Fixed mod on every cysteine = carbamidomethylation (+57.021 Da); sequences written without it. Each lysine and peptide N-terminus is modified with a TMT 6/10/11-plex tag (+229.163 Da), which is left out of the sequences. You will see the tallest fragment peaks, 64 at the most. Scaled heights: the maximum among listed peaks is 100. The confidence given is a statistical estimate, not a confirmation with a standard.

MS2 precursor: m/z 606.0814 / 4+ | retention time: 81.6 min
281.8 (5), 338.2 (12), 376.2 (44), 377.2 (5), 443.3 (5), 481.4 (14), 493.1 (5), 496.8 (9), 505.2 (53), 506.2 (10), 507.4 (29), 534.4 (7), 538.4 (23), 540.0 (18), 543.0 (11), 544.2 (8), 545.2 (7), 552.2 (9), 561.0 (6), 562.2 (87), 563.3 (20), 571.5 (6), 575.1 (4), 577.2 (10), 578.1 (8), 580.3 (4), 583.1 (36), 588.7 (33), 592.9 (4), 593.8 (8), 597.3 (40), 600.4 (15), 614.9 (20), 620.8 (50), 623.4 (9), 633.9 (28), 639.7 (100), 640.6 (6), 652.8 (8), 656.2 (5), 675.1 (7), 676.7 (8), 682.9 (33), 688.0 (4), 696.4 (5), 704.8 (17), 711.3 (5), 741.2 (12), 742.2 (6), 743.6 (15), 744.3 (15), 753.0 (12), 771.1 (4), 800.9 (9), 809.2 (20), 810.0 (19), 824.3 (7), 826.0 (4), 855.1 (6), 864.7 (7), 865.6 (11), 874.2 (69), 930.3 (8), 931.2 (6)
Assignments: y1 376.2, y2 505.2, y3 562.2, y4²⁺ 338.2, y9²⁺ 623.4, y10²⁺ 704.8, y12²⁺ 826.0, b3 543.0, b4 656.2, b8²⁺ 588.7, b9²⁺ 652.8, b11²⁺ 753.0, b13²⁺ 874.2, b14²⁺ 930.3, y1+i 377.2, y2+i 506.2, y3+i 563.3
Best hit: QGQIDNQYQSLLELGEK (confidence 99%)
Modified residues: only the fixed ones
Molecular formula: C100[13C]8H175N25[15N]2O35
Calculated mass: 2420.2953 Da
Share of listed intensity explained: 37%
Bonds covered: 11 of 16
Protein: Isoform 2 of Spectrin alpha chain, non-erythrocytic 1 (Sptan1, P16546-2)
Protein positions: 1046-1062
Protein's organism: Mus musculus
Measured neutral mass: 2420.296 Da

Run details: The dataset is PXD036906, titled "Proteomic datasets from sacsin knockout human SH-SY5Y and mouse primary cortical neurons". Sample organism: Mus musculus. Enzyme used for proteolysis: trypsin. Precursors were fragmented using CID. The fragment scans are low resolution (about ±0.5 m/z).